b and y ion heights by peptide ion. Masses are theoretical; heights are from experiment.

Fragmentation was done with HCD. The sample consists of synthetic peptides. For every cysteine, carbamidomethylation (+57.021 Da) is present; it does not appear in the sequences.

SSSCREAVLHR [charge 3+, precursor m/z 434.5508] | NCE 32
<peaks>
564.291 = 100 y9 2+
607.807 = 52 y10 2+
425.262 = 26 y3
175.119 = 20 y1
520.775 = 14 y8 2+
312.178 = 12 y2
175.071 = 11 b2
524.330 = 10 y4
778.315 = 8 b7
595.367 = 6 y5
724.410 = 4 y6
213.135 = 3 y3 2+
440.759 = 3 y7 2+
877.383 = 3 b8
156.593 = 2 y2 2+
707.278 = 2 b6
262.669 = 1 y4 2+
</peaks>

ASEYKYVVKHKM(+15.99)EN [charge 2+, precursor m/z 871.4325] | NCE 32
<peaks>
288.119 = 100 b3
1163.588 = 78 y9
674.293 = 73 y5
742.341 = 69 b6
802.388 = 62 y6
841.409 = 60 b7
940.477 = 60 b8
451.182 = 56 b4
1000.524 = 47 y8
901.456 = 27 y7
1333.726 = 25 b11
409.139 = 24 y3
646.345 = 24 y10 2+
727.877 = 24 y11 2+
805.406 = 24 b13 2+
1291.683 = 24 y10
667.367 = 22 b11 2+
579.277 = 20 b5
740.884 = 20 b12 2+
159.076 = 15 b2
</peaks>

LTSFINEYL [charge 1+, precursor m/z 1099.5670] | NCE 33
<peaks>
449.239 = 100 b4
215.139 = 68 b2
805.409 = 52 b7
295.165 = 46 y2
562.324 = 43 b5
302.171 = 41 b3
968.472 = 17 b8
132.102 = 12 y1
</peaks>

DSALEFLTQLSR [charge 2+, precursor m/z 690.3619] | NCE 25
<peaks>
864.494 = 100 y7
993.536 = 89 y8
604.341 = 77 y5
274.103 = 70 b3
717.425 = 55 y6
387.187 = 36 b4
262.151 = 30 y2
516.230 = 30 b5
503.294 = 27 y4
375.235 = 21 y3
663.298 = 20 b6
1106.620 = 20 y9
776.383 = 13 b7
175.119 = 10 y1
553.814 = 7 y9 2+
203.066 = 6 b2
877.430 = 5 b8
1118.573 = 5 b10
1177.658 = 4 y10
1005.489 = 3 b9
497.272 = 2 y8 2+
589.332 = 2 y10 2+
432.751 = 1 y7 2+
</peaks>

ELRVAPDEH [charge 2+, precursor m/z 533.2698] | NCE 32
<peaks>
781.420 = 100 b7
156.077 = 81 y1
910.463 = 56 b8
285.119 = 25 y2
497.199 = 15 y4
569.341 = 15 b5
468.749 = 13 y8 2+
399.235 = 6 b3
936.490 = 6 y8
568.236 = 4 y5
498.303 = 3 b4
</peaks>

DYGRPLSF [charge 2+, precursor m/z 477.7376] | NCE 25
<peaks>
676.378 = 100 y6
166.086 = 40 y1
789.389 = 24 b7
702.357 = 22 b6
253.118 = 20 y2
492.220 = 11 b4
279.098 = 9 b2
463.255 = 7 y4
395.198 = 4 b7 2+
420.224 = 4 y7 2+
619.356 = 3 y5
839.441 = 1 y7
</peaks>